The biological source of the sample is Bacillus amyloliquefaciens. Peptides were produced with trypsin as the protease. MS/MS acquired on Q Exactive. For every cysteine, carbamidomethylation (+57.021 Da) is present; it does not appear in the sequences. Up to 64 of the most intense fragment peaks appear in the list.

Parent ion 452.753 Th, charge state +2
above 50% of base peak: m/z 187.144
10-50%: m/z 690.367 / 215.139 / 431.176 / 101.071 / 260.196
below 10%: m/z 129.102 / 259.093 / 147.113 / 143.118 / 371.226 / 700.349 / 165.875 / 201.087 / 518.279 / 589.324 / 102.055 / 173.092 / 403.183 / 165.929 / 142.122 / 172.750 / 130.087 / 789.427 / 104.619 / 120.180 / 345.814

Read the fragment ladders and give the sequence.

The neutral mass calculated from the precursor m/z 452.753 and charge 2+ is 903.491 Da.

y series (read from the C-terminus; start 19.018, water plus a proton):
y1 147.113: +128.095 = K
y2 260.196: +113.083 = L/I
y4 518.279: +258.083 = a gap consistent with E + E
y5 589.324: +71.045 = A
y6 690.367: +101.043 = T
Last y ion to MH+: 214.13 = perhaps L/I + T (order unknown)

Together the steps give [214.13 Da]TA[258.083 Da]LK, with each open stretch written as its mass. Any L could be I.

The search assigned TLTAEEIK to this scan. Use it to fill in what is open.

214.13: TL, 214.132 by calculation
258.083: EE, 258.085 by calculation
Total: 903.491 Da calculated, 903.491 Da from the precursor.

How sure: firm, 99%
Fragment ions: 102.055 [imm(E)] | 129.102 [y1-H2O] | 130.087 [y1-NH3] | 147.113 [y1] | 173.092 [int TA] | 187.144 [a2] | 201.087 [int AE] | 215.139 [b2] | 259.093 [int EE] | 260.196 [y2] | 371.226 [y3-H2O] | 431.176 [int TAEE] | 518.279 [y4] | 589.324 [y5] | 690.367 [y6]